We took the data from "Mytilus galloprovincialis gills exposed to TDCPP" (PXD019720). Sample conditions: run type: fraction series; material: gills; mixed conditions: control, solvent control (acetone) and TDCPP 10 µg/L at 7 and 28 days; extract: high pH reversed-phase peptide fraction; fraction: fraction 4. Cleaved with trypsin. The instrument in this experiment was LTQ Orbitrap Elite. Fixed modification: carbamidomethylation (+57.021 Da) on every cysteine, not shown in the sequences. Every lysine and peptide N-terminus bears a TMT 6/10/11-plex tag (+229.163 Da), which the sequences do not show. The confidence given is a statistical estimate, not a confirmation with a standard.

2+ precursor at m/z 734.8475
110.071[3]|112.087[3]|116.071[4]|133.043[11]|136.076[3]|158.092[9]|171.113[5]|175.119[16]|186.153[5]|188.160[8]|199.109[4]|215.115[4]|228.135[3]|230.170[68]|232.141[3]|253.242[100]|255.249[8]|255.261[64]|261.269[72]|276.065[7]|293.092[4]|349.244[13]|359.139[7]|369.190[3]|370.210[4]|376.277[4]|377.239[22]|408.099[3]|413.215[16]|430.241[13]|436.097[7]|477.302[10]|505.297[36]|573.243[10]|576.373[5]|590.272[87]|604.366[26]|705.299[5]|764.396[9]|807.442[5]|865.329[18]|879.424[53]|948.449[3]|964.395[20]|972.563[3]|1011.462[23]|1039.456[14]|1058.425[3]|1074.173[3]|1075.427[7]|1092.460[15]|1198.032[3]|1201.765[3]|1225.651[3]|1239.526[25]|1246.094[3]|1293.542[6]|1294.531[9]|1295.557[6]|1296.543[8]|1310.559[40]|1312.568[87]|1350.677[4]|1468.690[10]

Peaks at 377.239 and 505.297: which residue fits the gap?
A gap of 128.058 fits glutamine (Q), residue mass 128.059.

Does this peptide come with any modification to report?
Modifications to report: none.

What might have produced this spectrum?
#1 FQVCDCPTGR [0.99]

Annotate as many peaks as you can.
112.087 (R-NH3 immonium), 133.043 (C(cam) immonium), 158.092 (y1-NH3), 175.119 (y1), 215.115 (y2-NH3), 230.170 (cleaved tag), 232.141 (y2), 349.244 (a1), 359.139 (internal-CPT), 377.239 (b1), 413.215 (y4-NH3), 430.241 (y4), 436.097 (internal-CDC), 477.302 (a2), 505.297 (b2), 573.243 (y5-NH3), 576.373 (a3), 590.272 (y5), 604.366 (b3), 705.299 (y6), 764.396 (b4), 865.329 (y7), 879.424 (b5), 964.395 (y8), 1011.462 (a6), 1039.456 (b6), 1075.427 (y9-NH3), 1092.460 (y9), 1468.690 (precursor)